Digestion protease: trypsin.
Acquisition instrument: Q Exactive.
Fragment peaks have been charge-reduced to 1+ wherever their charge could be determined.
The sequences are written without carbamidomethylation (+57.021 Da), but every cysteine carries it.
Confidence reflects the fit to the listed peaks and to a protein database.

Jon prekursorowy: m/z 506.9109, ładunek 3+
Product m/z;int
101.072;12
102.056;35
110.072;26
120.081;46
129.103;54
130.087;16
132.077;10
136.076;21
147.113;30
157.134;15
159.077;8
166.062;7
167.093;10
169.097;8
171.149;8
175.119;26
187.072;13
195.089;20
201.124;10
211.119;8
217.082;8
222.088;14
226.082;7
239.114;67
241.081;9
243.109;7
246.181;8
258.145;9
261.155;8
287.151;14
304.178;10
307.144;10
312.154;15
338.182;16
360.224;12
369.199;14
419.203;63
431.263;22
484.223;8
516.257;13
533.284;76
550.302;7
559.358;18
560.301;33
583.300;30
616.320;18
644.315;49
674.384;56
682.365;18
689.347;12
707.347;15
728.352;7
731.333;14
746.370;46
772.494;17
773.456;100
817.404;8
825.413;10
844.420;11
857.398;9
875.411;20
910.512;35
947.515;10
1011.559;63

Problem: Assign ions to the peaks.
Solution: 147.113 = y1; 246.181 = y2; 360.224 = y3; 431.263 = y4; 560.301 = y5; 689.347 = y6; 746.370 = y7; 875.411 = y8; 304.178 = b2; 419.203 = b3; 516.257 = b4; 644.315 = b5; 129.103 = y1-H2O; 130.087 = y1-NH3; 728.352 = y7-H2O; 857.398 = y8-H2O; 287.151 = b2-NH3; 616.320 = a5; 101.072 = Imm-Q; 102.056 = Imm-E; 120.081 = Imm-F

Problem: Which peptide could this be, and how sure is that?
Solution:
- FRDPQEGEEANVK (confidence 0.99)

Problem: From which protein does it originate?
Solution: H(+)-transporting two-sector ATPase (Tb04.5E12.370, Q580D6), residues 580 to 592.

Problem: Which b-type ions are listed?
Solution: b2, b3, b4 and b5.

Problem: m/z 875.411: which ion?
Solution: Ion y8 is the peak at m/z 875.411: the last 8 residues (EGEEANVK), charge 1+.